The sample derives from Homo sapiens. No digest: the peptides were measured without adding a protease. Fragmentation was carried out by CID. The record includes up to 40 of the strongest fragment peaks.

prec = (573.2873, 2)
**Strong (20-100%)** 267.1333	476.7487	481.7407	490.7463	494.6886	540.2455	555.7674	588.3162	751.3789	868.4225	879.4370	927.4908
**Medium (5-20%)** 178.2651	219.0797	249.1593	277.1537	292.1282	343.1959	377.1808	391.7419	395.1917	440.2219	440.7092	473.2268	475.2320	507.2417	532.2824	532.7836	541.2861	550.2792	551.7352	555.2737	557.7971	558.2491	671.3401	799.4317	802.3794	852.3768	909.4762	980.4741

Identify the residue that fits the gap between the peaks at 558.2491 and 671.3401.
It works out to 113.0910, which fits leucine or isoleucine (L/I) (residue mass 113.0841).

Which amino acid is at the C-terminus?
F, that is, phenylalanine.

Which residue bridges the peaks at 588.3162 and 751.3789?
With a residue mass of 163.0633, tyrosine (Y) matches the gap of 163.0627.

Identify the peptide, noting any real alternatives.
AM[Oxidation]QKIYQTF (very strong)

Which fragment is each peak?
m/z 879.4370: b(7)
m/z 490.7463: b(8)++
m/z 481.7407: b(8)-H2O++
m/z 751.3789: b(6)
m/z 267.1333: y(2)
m/z 588.3162: b(5)
m/z 540.2455: y(4)-H2O
m/z 927.4908: y(7)
m/z 249.1593: int IY-CO
m/z 277.1537: int IY
m/z 395.1917: y(3)
m/z 541.2861: prec-CH4SO++
m/z 440.2219: b(7)++
m/z 377.1808: y(3)-H2O
m/z 558.2491: y(4)
m/z 475.2320: b(4)
m/z 909.4762: y(7)-H2O
m/z 219.0797: b(2)
m/z 671.3401: y(5)
m/z 292.1282: int YQ
m/z 799.4317: y(6)